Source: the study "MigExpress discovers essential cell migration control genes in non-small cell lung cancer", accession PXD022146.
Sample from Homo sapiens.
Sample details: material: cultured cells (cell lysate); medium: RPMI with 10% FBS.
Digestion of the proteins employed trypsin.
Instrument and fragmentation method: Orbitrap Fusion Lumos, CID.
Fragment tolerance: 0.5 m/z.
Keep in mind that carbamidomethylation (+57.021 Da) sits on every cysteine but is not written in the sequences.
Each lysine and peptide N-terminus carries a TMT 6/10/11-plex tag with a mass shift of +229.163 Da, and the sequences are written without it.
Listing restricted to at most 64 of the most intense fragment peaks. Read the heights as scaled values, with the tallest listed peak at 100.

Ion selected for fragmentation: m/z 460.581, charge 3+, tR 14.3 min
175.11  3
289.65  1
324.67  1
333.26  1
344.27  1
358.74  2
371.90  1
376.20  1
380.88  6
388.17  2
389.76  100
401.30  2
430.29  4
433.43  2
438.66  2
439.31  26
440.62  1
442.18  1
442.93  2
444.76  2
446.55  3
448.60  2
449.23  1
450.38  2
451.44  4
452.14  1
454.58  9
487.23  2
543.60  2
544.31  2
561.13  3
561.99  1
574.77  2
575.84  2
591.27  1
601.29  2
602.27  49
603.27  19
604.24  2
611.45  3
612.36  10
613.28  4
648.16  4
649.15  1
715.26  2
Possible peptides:
* SAVDLSCSRR 98%
Chemical formula: C52[13C]4H99N18[15N]O19S; Calculated monoisotopic mass: 1378.7190 Da; Cleavages seen: 4 of 9; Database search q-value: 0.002; From protein: Plakophilin-3 (PKP3, Q9Y446); Measured neutral mass: 1378.721 Da
Interpreted peaks: y_1 (175.11) | y_6++ (389.76) | b_2 (388.17) | b_3 (487.23) | b_4 (602.27) | y_4-NH3 (561.13) | p-H2O+++ (454.58) | y_4-NH3 isotope (561.99)